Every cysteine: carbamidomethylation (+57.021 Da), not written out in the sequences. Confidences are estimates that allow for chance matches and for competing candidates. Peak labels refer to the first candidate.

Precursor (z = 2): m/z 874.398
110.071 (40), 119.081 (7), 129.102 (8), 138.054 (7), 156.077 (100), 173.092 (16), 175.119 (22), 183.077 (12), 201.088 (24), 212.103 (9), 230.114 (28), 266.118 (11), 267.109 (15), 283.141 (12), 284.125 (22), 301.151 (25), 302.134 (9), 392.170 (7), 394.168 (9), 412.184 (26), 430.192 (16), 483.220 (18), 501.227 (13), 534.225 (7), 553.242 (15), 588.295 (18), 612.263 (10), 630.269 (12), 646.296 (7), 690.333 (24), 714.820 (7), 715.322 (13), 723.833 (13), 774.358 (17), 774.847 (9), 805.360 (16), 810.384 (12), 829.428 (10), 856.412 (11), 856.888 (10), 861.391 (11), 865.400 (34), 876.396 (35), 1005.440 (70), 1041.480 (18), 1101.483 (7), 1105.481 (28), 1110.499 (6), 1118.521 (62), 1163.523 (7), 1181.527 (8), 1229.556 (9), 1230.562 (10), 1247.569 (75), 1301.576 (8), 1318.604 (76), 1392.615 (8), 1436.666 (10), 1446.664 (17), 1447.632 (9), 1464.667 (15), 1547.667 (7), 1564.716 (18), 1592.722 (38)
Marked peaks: y1+ at 156.077; y4+ at 534.225; y5+ at 690.333; y6+ at 805.360; y7+ at 876.396; y8+ at 1005.440; y9+ at 1118.521; y10+ at 1247.569; y11+ at 1318.604; y12+ at 1446.664; y12++ at 723.833; y13++ at 774.358; b2+ at 201.088; b3+ at 302.134; b4+ at 430.192; b5+ at 501.227; b6+ at 630.269; b13+ at 1464.667; b14+ at 1592.722; y2-NH3+ at 267.109; y10-H2O+ at 1229.556; y12-NH3++ at 715.322; b2-H2O+ at 183.077; b3-H2O+ at 284.125; b4-H2O+ at 412.184; b5-H2O+ at 483.220; b6-H2O+ at 612.263; b13-NH3+ at 1447.632; a2+ at 173.092; a13+ at 1436.666; a14+ at 1564.716; precursor-H2O++ at 865.400; internal TQ-H2O at 212.103; internal TQ at 230.114; internal ATQ-H2O at 283.141; internal ATQ at 301.151; Imm-H at 110.071; y10-H2O+ iso1 at 1230.562
Shortlist:
* EATQAEIEADRSYQH - 99%
Modified residues: none
Bond coverage: 12 of 14
Protein match: Laminin subunit gamma-2 (LAMC2, Q13753)
Residues: 833-847
Precursor neutral mass: 1746.781 Da
Peptide ends: one end was not made by the enzyme

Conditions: Organism(s): Homo sapiens. Digestion enzyme: trypsin. Tandem mass spectra were obtained on Q Exactive HF.